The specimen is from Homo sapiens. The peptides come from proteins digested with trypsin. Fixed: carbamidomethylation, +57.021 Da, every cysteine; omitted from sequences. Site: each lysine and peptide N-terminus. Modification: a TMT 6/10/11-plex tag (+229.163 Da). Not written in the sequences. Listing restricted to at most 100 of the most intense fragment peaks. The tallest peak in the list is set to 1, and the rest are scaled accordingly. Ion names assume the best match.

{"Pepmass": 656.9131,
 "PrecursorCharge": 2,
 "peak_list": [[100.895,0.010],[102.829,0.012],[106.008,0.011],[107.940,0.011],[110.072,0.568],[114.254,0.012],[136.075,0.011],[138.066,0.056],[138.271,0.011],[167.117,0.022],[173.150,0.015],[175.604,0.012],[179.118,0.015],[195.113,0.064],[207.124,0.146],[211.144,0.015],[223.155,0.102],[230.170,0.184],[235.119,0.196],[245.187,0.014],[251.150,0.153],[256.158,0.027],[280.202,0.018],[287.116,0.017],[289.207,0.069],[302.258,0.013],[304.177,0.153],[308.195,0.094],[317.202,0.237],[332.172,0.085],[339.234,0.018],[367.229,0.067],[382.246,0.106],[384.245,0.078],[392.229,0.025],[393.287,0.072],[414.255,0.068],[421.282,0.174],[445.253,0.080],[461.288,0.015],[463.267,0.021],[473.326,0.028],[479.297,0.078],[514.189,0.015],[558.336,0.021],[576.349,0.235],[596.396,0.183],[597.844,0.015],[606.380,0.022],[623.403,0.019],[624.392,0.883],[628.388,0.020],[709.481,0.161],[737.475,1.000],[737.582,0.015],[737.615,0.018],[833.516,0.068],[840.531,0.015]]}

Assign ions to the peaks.
110.072 → immonium H
167.117 → internal PP-CO
195.113 → internal PP
207.124 → internal PH-CO
211.144 → internal PI
223.155 → internal HL-CO
230.170 → tag ion
235.119 → internal PH
245.187 → y2
251.150 → internal HL
289.207 → a1
308.195 → internal PPI
317.202 → b1
332.172 → internal PPH
382.246 → y3
414.255 → b2
421.282 → internal PPIL
445.253 → internal LPPH
461.288 → y4-H2O
479.297 → y4
576.349 → y5
596.396 → a4
606.380 → b4-H2O
624.392 → b4
709.481 → a5
737.475 → b5

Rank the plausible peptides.
SPPILPPHLL [0.99]

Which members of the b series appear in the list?
b1, b2, b4 and b5.

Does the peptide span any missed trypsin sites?
Missed sites: 0.

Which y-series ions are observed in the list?
y2, y3, y4 and y5.

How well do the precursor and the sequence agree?
-0.1 ppm, based on a calculated m/z of 656.9132.